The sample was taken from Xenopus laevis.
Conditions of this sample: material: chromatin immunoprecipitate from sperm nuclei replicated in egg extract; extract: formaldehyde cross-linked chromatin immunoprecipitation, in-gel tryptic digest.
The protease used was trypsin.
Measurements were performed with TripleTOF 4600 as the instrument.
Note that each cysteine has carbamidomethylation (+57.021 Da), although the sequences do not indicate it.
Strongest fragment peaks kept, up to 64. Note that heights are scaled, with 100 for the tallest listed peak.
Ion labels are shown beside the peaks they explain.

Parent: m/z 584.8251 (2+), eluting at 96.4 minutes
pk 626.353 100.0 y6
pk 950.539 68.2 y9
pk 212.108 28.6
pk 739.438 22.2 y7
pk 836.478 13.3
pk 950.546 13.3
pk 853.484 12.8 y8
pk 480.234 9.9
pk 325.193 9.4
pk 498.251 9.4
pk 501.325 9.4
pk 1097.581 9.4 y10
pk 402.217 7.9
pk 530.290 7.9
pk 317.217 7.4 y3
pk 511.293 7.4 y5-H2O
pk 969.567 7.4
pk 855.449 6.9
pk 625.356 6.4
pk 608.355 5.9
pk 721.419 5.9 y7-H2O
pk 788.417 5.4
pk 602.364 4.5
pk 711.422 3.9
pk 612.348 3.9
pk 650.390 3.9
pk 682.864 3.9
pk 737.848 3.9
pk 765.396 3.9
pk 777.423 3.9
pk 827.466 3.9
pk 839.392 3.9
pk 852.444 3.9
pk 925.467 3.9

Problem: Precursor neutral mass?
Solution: 1167.636 Da, obtained as 2 × (m/z − 1.00728).

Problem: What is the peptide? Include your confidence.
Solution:
#1 AFPNLPPDGIK (99%)

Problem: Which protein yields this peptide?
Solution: Large ribosomal subunit protein mL44 (XELAEV_18029945mg, A0A974CUA1), residues 135 to 145 (shared; other genes: 1).

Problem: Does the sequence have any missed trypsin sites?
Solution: No missed cleavages.

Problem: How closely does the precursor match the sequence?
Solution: m/z (calc) = 584.8217; error = +5.8 ppm.

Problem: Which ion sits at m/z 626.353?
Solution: The ion y6 accounts for m/z 626.353: the last 6 residues (PPDGIK), charge 1+.